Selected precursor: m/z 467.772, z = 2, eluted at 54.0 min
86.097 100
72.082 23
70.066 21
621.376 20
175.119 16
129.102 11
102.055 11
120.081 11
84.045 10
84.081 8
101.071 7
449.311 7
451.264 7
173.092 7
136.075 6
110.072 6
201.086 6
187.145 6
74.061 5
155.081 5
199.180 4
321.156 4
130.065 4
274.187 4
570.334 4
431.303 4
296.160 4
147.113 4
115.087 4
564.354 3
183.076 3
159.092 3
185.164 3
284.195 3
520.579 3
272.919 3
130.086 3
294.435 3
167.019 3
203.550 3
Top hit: EALGLLYR, probability 95%
PTMs: none | Calculated monoisotopic mass: 933.5284 Da | Precursor neutral mass: 933.529 Da
Interpreted peaks:
- 84.045: immonium E-H2O
- 86.097: immonium L/I
- 102.055: a1
- 136.075: immonium Y
- 173.092: a2
- 175.119: y1
- 183.076: b2-H2O
- 201.086: b2
- 284.195: int. LGL
- 296.160: b3-H2O
- 321.156: y2-NH3
- 451.264: y3
- 564.354: y4
- 621.376: y5

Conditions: Protein digestion was performed with trypsin. Instrument: Q Exactive, HCD.